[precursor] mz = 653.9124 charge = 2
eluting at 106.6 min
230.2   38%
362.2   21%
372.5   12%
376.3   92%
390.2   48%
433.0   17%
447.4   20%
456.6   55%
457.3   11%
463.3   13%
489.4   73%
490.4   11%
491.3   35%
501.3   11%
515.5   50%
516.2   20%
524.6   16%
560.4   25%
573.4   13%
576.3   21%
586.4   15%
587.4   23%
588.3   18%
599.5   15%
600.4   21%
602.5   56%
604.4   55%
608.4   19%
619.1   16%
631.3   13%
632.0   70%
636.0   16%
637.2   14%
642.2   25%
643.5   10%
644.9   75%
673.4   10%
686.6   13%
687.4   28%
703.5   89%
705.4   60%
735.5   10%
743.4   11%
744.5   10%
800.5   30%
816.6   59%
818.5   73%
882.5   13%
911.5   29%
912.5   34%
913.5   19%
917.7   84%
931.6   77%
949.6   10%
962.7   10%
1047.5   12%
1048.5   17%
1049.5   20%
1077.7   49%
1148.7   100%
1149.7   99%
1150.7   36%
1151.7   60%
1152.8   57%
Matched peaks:
376.3 → y1 +K[TMT6plex]
489.4 → y2 +L
602.5 → y3 +L
703.5 → y4 +T
816.6 → y5 +L
917.7 → y6 +T
390.2 → b1 +[TMT6plex]-C[Carbamidomethyl]
491.3 → b2 +T
604.4 → b3 +L
705.4 → b4 +T
818.5 → b5 +L
931.6 → b6 +L
586.4 → b3-H2O
687.4 → b4-H2O
800.5 → b5-H2O
362.2 → a1
463.3 → a2
576.3 → a3
644.9 → parent-H2O++
490.4 → y2 13C
Proposed peptides:
  [TMT6plex]-C[Carbamidomethyl]TLTLLK[TMT6plex] | 99%
Formula: C53[13C]8H109N11[15N]2O15S
Monoisotopic mass: 1305.8096 Da
Mass error: +0.5 ppm
Explained intensity: 46%
Bond coverage: 6 of 6
Protein: Protein virilizer homolog (VIRMA, Q69YN4)
Precursor neutral mass: 1305.810 Da

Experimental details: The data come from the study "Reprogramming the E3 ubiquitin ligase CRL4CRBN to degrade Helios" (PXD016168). Sample species: Homo sapiens. The sample: run type: fraction series; strain: Jurkat; material: cells; health: T-cell acute lymphoblastic leukemia cell line; time: 4 hours; tmt channels: vehicle (DMSO) x3, ALV1 1 µM, ALV2 1 µM; fraction: 9. Proteins were digested with trypsin. Instrument = Orbitrap Fusion Lumos; fragmentation = CID. Low-resolution MS/MS; allow 0.5 m/z on fragment masses.